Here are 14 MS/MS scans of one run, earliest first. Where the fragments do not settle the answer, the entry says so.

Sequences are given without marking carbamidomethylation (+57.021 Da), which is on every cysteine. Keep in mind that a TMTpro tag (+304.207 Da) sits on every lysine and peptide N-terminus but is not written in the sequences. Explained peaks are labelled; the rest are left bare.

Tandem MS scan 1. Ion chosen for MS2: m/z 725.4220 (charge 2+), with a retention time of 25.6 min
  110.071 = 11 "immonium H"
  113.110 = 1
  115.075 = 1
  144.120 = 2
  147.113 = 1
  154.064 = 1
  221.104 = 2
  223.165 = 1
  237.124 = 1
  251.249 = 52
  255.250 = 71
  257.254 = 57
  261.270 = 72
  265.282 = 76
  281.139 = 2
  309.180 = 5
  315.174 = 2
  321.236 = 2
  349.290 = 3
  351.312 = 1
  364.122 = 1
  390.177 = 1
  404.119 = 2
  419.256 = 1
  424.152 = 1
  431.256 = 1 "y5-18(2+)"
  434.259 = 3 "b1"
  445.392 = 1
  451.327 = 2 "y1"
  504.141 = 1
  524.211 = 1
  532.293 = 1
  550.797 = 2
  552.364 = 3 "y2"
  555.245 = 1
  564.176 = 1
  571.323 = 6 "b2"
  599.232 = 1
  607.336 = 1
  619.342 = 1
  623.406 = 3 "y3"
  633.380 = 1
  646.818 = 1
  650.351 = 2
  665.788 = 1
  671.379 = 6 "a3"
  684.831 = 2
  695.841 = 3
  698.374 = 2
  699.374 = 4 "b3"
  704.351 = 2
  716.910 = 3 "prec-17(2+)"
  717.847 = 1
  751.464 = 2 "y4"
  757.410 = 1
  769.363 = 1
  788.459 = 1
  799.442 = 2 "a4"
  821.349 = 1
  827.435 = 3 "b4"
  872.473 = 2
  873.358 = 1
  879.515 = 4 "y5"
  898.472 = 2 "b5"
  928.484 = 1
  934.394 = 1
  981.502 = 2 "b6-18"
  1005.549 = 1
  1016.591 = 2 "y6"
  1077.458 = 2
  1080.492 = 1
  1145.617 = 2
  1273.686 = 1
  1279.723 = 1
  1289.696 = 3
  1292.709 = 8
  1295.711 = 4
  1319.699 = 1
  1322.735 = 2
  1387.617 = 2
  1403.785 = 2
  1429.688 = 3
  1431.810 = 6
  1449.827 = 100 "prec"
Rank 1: EHQQATK [strong, 90%]
Bond coverage: 6 of 6
Residues the ladder does not order: none

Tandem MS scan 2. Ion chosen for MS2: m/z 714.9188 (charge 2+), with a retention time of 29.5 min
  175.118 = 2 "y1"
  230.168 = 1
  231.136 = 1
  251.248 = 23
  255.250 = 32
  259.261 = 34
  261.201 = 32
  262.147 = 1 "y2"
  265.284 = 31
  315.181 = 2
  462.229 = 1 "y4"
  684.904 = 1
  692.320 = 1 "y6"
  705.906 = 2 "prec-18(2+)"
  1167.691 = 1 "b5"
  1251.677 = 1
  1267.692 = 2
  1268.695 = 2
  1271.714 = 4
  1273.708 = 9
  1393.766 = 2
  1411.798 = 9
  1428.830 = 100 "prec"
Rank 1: KTEAESR [strong, 90%]
Bond coverage: 4 of 6
Protein's organism: Cricetulus griseus
Residues the ladder does not order: T2-E3, A4-E5

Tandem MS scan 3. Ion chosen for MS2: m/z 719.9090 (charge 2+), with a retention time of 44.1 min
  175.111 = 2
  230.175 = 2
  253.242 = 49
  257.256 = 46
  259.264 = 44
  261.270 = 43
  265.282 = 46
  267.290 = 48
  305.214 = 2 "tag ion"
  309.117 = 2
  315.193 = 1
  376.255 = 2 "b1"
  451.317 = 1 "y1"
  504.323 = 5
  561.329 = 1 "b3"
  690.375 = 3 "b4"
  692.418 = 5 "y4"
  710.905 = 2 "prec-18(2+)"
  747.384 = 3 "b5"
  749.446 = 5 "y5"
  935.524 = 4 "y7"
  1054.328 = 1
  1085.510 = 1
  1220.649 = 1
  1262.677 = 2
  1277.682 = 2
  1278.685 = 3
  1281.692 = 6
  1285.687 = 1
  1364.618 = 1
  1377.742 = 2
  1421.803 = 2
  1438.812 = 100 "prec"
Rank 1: AQGEGPGSK [strong, 90%]
Bond coverage: 6 of 8
Protein's organism: Cricetulus griseus
Residues the ladder does not order: P6-S8

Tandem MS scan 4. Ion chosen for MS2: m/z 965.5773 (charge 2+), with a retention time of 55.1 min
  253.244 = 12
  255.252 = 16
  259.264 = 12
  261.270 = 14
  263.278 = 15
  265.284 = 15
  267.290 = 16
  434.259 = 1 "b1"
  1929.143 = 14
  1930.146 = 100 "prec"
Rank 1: EVQEEQKK [weak, 60%]; another sequence or form [weak, 40%]

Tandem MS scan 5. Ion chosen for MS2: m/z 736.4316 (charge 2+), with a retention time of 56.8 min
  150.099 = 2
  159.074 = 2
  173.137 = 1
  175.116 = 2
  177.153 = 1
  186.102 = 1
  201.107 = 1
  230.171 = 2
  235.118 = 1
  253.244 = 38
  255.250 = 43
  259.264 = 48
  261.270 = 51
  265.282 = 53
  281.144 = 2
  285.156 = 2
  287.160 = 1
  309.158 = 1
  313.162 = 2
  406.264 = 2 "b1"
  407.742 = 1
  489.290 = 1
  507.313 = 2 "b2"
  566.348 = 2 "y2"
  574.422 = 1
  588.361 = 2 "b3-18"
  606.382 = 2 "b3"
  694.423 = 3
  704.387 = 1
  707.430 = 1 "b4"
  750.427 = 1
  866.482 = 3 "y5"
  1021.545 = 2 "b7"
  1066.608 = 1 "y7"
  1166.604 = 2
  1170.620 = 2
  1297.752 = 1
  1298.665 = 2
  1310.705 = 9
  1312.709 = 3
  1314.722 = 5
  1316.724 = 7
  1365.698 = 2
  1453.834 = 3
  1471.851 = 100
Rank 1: TTVTAQDK [strong, 90%]
Bond coverage: 6 of 7
Protein's organism: Cricetulus griseus
Residues the ladder does not order: A5-Q6

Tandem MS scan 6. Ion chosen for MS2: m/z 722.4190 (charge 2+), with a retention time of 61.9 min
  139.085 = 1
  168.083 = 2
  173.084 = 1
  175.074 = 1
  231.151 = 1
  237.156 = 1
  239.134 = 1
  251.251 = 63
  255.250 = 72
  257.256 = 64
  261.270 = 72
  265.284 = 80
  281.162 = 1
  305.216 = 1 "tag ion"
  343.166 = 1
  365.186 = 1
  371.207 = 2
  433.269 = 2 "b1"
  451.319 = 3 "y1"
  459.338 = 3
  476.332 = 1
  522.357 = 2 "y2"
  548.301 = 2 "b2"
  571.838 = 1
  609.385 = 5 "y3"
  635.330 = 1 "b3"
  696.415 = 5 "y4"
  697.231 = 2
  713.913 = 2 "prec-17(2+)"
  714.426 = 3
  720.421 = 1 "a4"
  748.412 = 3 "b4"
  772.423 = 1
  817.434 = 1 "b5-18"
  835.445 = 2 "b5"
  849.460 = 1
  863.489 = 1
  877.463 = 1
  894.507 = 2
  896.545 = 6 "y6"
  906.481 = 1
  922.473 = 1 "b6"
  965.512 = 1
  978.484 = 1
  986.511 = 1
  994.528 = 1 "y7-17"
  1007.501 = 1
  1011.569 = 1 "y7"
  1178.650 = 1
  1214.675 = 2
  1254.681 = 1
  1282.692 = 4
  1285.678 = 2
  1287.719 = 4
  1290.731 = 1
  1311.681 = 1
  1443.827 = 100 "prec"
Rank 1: QDSLSSAK [strong, 90%]
Bond coverage: 7 of 7
Protein's organism: Cricetulus griseus
Residues the ladder does not order: none

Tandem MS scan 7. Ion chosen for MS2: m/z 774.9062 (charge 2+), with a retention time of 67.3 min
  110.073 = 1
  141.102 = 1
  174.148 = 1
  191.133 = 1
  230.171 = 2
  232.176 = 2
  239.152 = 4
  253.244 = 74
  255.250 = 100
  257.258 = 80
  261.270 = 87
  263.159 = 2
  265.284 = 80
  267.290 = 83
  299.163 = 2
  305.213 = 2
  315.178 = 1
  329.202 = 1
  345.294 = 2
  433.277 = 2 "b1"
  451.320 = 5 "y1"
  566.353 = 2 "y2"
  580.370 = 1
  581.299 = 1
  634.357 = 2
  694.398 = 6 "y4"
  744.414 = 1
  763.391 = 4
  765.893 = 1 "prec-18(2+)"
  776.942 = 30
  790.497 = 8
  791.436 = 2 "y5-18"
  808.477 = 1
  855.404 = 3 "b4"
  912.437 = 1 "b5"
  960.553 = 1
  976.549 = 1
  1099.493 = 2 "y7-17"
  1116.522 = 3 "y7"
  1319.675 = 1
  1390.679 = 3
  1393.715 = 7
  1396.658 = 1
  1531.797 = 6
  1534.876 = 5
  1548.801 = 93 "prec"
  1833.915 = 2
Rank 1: QFCDGADK [strong, 90%]
Bond coverage: 5 of 7
Residues the ladder does not order: F2-D4

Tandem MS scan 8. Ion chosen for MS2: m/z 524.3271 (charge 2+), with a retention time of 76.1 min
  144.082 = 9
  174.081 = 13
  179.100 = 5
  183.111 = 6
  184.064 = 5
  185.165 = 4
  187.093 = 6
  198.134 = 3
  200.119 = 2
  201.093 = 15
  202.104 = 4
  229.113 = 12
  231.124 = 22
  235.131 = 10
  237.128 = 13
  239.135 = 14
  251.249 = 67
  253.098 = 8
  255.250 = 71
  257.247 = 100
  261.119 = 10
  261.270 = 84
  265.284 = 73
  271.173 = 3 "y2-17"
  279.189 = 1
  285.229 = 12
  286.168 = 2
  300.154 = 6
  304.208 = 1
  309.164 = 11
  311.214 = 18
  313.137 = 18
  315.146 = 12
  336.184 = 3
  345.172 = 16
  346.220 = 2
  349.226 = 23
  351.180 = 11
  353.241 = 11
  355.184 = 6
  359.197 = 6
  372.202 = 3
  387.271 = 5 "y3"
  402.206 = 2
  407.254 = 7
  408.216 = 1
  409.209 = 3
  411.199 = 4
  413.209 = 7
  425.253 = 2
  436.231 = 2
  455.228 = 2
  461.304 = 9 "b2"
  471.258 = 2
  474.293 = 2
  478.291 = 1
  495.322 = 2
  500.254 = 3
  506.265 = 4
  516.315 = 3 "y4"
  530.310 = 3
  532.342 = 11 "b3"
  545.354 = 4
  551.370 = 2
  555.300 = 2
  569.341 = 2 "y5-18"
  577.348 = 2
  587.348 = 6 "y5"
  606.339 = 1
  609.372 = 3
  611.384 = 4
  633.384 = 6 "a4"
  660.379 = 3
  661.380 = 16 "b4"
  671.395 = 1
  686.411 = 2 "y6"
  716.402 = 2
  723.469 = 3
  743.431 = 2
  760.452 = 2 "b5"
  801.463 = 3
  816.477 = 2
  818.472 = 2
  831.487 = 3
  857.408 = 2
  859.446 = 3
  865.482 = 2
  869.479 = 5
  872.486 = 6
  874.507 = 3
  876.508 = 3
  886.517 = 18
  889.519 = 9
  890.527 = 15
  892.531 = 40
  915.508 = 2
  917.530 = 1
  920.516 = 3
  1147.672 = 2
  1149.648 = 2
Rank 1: GVAEVLR [strong, 90%]
Bond coverage: 5 of 6
Residues the ladder does not order: L6-R7

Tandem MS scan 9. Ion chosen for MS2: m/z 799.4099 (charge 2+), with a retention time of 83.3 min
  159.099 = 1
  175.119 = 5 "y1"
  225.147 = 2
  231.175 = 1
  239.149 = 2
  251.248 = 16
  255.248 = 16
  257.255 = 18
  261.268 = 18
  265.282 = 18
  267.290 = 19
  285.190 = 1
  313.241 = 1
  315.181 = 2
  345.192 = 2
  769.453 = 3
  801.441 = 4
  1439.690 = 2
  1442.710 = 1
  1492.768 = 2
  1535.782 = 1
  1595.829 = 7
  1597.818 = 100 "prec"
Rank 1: GLESMGGSEALSR [weak, 60%]; another sequence or form [weak, 40%]

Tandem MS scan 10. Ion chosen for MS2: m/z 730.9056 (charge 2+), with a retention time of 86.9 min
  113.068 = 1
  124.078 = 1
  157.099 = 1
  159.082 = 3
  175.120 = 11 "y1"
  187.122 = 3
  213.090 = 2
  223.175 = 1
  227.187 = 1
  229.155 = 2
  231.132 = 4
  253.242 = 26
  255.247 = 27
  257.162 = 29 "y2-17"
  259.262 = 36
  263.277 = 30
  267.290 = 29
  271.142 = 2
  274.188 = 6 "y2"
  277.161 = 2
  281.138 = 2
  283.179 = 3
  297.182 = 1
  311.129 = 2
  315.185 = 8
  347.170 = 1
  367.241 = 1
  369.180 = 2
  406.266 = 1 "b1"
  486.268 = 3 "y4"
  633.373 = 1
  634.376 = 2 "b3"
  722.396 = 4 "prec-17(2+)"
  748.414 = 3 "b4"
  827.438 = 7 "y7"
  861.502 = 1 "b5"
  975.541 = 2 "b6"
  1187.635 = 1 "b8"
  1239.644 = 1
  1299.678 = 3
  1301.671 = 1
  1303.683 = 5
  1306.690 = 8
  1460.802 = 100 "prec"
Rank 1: TLDNLNPDVR [very strong, 99%]
Bond coverage: 7 of 9
Residues the ladder does not order: L2-D3, P7-D8

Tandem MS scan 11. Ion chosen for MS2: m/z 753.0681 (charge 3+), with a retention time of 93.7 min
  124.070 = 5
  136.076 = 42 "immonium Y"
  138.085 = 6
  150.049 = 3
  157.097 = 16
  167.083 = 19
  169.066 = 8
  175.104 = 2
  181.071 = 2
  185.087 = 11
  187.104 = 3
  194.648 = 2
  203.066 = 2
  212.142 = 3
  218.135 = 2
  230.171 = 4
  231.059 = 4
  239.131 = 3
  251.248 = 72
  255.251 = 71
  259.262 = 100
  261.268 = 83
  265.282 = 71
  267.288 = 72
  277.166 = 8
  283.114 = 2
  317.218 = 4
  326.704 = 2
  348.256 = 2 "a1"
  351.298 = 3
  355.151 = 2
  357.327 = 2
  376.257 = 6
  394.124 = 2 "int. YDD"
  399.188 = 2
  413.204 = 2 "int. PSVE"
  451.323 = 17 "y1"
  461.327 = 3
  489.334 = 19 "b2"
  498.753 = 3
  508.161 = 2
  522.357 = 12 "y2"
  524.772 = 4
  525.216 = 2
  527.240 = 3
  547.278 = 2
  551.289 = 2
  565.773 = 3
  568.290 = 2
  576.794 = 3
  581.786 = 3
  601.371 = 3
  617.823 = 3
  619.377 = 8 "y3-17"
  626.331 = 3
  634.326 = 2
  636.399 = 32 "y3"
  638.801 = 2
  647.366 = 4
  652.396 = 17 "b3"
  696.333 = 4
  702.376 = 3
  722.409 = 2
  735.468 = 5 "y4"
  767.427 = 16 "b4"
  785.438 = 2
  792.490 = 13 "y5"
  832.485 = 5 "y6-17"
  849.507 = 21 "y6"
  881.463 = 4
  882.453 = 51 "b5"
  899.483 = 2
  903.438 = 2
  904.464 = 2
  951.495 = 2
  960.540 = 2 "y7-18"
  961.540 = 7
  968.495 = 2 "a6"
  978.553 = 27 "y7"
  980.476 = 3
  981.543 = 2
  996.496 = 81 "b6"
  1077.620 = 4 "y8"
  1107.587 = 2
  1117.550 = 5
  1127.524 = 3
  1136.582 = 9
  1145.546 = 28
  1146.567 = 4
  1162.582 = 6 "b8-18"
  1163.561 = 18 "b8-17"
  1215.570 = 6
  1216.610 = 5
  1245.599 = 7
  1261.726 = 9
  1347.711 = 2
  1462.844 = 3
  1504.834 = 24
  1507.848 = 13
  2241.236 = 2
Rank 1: AIYDDNPSVEGGVNAK [very strong, 99%]
Bond coverage: 13 of 15
Residues the ladder does not order: A1-I2, P7-S8

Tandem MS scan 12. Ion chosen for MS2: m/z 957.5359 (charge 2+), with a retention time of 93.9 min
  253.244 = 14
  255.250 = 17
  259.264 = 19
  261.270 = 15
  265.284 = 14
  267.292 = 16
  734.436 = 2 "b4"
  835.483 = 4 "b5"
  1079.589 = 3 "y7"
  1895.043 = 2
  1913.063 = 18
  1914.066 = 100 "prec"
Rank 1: TSQLTPSDLESK [weak, 60%]; another sequence or form [weak, 40%]

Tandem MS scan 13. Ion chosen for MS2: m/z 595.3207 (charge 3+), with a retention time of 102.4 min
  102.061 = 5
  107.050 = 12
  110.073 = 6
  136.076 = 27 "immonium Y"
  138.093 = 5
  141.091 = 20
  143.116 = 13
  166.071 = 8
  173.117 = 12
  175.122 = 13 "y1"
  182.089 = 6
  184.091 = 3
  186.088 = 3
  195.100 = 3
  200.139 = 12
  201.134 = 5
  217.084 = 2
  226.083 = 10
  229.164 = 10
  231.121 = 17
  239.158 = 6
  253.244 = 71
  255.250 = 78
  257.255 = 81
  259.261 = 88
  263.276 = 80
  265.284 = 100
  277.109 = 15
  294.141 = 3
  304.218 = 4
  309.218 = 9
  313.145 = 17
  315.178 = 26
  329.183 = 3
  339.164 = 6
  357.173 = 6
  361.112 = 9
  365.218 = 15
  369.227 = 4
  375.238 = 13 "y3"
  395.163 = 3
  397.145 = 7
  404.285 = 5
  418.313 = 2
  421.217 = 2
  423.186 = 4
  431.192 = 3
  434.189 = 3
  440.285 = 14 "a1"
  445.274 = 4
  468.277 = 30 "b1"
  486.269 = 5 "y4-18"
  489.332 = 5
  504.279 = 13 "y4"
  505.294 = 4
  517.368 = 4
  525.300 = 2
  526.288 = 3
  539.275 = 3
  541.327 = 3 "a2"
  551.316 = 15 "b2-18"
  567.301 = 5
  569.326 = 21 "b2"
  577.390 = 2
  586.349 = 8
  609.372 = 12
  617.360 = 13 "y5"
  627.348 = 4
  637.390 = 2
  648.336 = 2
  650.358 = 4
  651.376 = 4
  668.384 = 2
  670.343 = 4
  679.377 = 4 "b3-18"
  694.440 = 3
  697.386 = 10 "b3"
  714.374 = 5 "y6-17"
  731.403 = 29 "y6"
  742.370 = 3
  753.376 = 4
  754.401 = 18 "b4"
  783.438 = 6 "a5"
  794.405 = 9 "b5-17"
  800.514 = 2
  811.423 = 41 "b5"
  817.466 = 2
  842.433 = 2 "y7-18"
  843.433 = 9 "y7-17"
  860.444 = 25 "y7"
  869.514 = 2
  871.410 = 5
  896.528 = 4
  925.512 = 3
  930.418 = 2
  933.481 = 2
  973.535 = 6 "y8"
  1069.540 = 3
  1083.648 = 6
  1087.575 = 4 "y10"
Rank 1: YTQGGLENLELSR [very strong, 99%]
Bond coverage: 11 of 12
Residues the ladder does not order: L11-S12

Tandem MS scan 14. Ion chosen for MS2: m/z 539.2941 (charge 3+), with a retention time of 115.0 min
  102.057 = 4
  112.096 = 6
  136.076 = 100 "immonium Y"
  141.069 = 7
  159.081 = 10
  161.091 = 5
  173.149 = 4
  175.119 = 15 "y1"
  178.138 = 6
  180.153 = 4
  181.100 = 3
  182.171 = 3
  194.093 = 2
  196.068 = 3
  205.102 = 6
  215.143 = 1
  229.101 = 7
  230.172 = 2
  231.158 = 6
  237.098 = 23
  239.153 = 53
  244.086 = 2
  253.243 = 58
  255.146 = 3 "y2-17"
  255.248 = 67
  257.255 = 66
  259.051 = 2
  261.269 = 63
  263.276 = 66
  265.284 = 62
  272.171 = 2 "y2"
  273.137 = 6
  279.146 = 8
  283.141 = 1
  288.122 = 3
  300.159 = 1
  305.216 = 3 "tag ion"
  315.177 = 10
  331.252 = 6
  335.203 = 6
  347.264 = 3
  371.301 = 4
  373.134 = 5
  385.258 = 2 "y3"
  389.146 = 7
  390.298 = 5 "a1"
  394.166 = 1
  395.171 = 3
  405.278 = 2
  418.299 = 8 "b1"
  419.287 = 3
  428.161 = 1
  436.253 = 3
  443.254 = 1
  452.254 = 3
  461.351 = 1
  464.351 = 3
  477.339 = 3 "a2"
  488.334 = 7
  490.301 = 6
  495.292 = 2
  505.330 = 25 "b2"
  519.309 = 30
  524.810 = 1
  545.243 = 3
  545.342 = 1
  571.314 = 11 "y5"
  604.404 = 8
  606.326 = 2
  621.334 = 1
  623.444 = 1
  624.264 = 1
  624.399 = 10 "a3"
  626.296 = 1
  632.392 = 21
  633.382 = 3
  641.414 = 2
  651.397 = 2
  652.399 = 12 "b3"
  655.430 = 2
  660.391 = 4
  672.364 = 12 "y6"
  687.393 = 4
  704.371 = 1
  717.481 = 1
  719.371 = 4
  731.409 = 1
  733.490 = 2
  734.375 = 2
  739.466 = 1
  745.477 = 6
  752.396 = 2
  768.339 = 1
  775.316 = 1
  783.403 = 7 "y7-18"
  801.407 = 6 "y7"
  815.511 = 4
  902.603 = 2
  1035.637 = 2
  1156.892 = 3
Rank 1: LSFYETGEIPR [very strong, 99%]
Bond coverage: 9 of 10
Protein's organism: Cricetulus griseus
Residues the ladder does not order: G7-E8

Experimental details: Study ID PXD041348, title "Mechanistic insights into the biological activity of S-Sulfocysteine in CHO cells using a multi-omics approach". The sample was taken from Cricetulus griseus. Conditions of this sample: run type: fraction series; strain: CHO-K1 GS; material: cells; extract: tryptic peptides, high pH reversed-phase fraction; fraction: fraction 2. Protein digestion was performed with trypsin. Acquired on timsTOF Pro.